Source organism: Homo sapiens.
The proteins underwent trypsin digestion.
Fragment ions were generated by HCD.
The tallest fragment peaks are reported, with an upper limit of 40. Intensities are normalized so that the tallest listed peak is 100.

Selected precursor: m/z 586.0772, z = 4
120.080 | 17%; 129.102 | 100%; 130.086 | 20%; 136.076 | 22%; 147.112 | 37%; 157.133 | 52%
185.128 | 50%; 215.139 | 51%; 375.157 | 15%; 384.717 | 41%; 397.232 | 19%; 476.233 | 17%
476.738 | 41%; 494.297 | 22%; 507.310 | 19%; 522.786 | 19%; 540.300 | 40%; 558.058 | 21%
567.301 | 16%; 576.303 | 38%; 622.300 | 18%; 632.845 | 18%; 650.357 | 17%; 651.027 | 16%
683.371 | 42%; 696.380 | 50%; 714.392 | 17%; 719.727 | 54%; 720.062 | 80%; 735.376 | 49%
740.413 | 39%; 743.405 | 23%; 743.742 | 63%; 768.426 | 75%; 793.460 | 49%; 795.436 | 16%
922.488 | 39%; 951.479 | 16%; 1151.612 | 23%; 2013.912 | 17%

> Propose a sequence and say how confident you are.
LAAHDNLKLTITQEGNKFTVK (near certain, 99%)

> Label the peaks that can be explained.
120.080 (F immonium) | 129.102 (y1-H2O) | 130.086 (y1-NH3) | 147.112 (y1) | 157.133 (a2) | 185.128 (b2) | 215.139 (internal LT) | 397.232 (y7++) | 494.297 (y4) | 567.301 (y10-H2O++) | 576.303 (y10++) | 622.300 (b6) | 632.845 (y11++) | 650.357 (y17+++) | 683.371 (y12++) | 719.727 (y19+++) | 720.062 (y19+++ isotope) | 735.376 (b7) | 743.405 (y20+++) | 793.460 (y7) | 795.436 (y14-NH3++) | 922.488 (y8) | 1151.612 (y10)